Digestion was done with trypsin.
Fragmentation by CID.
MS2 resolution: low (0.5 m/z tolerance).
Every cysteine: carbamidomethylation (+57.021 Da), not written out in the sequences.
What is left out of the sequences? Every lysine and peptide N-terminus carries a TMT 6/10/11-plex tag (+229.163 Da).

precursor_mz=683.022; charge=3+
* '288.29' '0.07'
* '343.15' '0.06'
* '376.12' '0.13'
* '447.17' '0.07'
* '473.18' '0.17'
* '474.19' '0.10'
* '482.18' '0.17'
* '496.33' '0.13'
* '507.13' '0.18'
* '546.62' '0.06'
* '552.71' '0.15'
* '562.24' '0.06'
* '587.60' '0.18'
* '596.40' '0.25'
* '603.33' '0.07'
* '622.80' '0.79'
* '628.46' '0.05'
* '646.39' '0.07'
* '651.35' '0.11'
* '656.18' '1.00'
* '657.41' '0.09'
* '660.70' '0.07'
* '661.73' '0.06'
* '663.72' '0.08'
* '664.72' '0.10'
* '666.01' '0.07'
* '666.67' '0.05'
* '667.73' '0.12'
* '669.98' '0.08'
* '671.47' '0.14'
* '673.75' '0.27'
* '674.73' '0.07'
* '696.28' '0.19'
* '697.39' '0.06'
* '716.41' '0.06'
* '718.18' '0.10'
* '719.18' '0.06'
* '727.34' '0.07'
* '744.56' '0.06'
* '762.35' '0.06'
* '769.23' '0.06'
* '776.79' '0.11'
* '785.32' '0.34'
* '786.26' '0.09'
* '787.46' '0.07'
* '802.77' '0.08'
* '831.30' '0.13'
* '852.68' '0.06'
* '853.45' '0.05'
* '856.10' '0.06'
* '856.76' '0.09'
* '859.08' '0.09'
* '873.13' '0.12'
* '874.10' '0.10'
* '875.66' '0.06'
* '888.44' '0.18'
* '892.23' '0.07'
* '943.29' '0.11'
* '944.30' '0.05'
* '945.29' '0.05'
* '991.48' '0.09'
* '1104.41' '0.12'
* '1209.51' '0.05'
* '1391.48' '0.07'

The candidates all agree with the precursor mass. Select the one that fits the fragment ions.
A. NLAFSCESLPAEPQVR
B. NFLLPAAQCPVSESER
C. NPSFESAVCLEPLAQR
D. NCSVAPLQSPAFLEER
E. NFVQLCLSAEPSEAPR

E fits best. b and y ions matched: 3 for A, 4 for B, 2 for C, 2 for D and 11 for E.

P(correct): 99%
Peak identities:
y3: 343.15
b2-H2O: 473.18
b6 2+: 496.33
b7 2+: 552.71
a3: 562.24
b8 2+: 596.40
b9-H2O 2+: 622.80
y6: 656.18
b10 2+: 696.28
b4: 718.18
y7: 785.32
y7 M+1: 786.26
b5: 831.30
b14 2+: 888.44
y9: 943.29
y9 M+1: 944.30
b6: 991.48
b7: 1104.41
b10: 1391.48